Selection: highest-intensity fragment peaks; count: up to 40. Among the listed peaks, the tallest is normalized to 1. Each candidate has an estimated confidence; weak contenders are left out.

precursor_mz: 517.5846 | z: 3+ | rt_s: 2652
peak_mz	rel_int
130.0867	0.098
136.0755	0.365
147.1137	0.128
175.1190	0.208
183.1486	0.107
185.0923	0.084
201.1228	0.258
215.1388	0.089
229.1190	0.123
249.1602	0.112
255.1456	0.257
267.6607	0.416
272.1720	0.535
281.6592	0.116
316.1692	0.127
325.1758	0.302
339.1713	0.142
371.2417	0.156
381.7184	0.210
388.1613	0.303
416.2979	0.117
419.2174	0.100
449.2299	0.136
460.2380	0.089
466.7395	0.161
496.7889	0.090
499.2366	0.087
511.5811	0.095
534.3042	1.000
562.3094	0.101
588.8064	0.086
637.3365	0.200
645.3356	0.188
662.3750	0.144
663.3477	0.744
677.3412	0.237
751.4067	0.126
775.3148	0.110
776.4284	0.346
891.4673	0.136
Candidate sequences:
  HKNS[+79.9663]IDLEYVPR, probability 99%
Molecular formula: C65H104N19O23P | Calculated mass: 1549.7290 Da | Precursor mass error: +1.9 ppm | Share of listed intensity explained: 65% | Bond coverage: 6 of 11 | From protein: Leucine-rich repeat and immunoglobulin-like domain-containing nogo receptor-interacting protein 2 (Lingo2, Q3URE9) | Protein's organism: Mus musculus | Precursor neutral mass: 1549.732 Da | Residues the ladder does not order: H1-D6
Assigned peaks:
534.3042: y4
663.3477: y5
272.1720: y2
136.0755: immonium Y
776.4284: y6
388.1613: b6^2
201.1228: internal ID-CO
255.1456: y2-NH3
677.3412: b6-H3PO4
175.1190: y1
645.3356: y5-H2O
371.2417: y3
339.1713: b6-H3PO4^2
449.2299: b4-H3PO4
229.1190: internal ID
281.6592: b5-H3PO4^2
775.3148: b6
562.3094: b5-H3PO4
511.5811: p-H2O^3
460.2380: b8-H3PO4^2

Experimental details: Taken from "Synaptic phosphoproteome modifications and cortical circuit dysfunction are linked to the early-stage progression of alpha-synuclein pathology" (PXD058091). Species of origin: Mus musculus. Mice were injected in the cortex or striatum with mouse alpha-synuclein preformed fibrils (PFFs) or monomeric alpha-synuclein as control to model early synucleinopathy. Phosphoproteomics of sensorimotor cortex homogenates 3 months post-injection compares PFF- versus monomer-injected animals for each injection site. Experimental condition: strain: C57; material: sensorimotor cortex homogenate; treatment: monomeric alpha-synuclein (control); time: 3 months post-injection; extract: phosphopeptide enrichment (PolyMAC). Digestion was done with trypsin. Acquisition details: instrument Orbitrap Fusion Lumos, fragmentation HCD.